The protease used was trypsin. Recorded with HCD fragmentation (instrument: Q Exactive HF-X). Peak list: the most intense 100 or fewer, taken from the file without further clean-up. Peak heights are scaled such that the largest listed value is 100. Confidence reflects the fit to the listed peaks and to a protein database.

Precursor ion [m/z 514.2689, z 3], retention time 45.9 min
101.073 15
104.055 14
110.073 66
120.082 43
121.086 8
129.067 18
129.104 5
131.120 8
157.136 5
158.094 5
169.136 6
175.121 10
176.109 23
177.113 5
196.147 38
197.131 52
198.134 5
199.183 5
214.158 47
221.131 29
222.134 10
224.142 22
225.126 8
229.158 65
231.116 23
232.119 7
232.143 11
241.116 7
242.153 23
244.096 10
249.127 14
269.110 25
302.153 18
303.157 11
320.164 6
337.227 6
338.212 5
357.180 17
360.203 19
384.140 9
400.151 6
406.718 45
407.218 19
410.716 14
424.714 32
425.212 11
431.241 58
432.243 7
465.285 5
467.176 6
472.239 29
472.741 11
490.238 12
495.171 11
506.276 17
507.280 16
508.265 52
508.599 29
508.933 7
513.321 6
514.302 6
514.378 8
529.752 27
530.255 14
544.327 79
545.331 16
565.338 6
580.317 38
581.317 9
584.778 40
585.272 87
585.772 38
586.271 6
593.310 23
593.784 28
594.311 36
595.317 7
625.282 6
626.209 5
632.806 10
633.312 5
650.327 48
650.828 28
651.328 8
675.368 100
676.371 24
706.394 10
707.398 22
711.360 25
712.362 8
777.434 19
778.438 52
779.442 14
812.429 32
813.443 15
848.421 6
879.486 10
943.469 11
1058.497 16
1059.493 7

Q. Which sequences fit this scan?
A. QIIQDMHMLAQGR (0.99)

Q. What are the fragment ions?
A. 101.073 is a1 | 104.055 is immonium M | 110.073 is immonium H | 158.094 is y1-NH3 | 175.121 is y1 | 214.158 is a2 | 224.142 is b2-H2O | 225.126 is b2-NH3 | 232.143 is y2 | 241.116 is int. MH-CO | 242.153 is b2 | 244.096 is int. QD | 269.110 is int. MH | 337.227 is b3-H2O | 338.212 is b3-NH3 | 357.180 is int. IQD | 360.203 is y3 | 384.140 is int. DMH | 400.151 is int. MHM | 406.718 is y7²⁺ | 407.218 is y7²⁺ isotope | 424.714 is b7-H2O²⁺ | 425.212 is b7-H2O²⁺ isotope | 431.241 is y4 | 432.243 is y4 isotope | 465.285 is b4-H2O | 472.239 is y8²⁺ | 472.741 is y8²⁺ isotope | 490.238 is b8-H2O²⁺ | 508.265 is prec-H2O³⁺ | 508.599 is prec-H2O³⁺ isotope | 508.933 is prec-H2O³⁺ 2nd isotope | 529.752 is y9²⁺ | 530.255 is y9²⁺ isotope | 544.327 is y5 | 545.331 is y5 isotope | 580.317 is b5-H2O | 581.317 is b5-H2O isotope | 584.778 is y10-H2O²⁺ | 585.272 is y10-NH3²⁺ | 585.772 is y10-NH3²⁺ isotope | 586.271 is y10-NH3²⁺ 2nd isotope | 593.784 is y10²⁺ | 650.327 is y11²⁺ | 650.828 is y11²⁺ isotope | 651.328 is y11²⁺ 2nd isotope | 675.368 is y6 | 676.371 is y6 isotope | 711.360 is b6-H2O | 712.362 is b6-H2O isotope | 812.429 is y7 | 848.421 is b7-H2O | 943.469 is y8 | 1058.497 is y9 | 1059.493 is y9 isotope
Probably co-isolated: FTALSPSFR, 2+, precursor 513.28. Ions: 249.127 is b2 | 320.164 is b3 | 506.276 is y4 | 593.310 is y5 | 706.394 is y6 | 777.434 is y7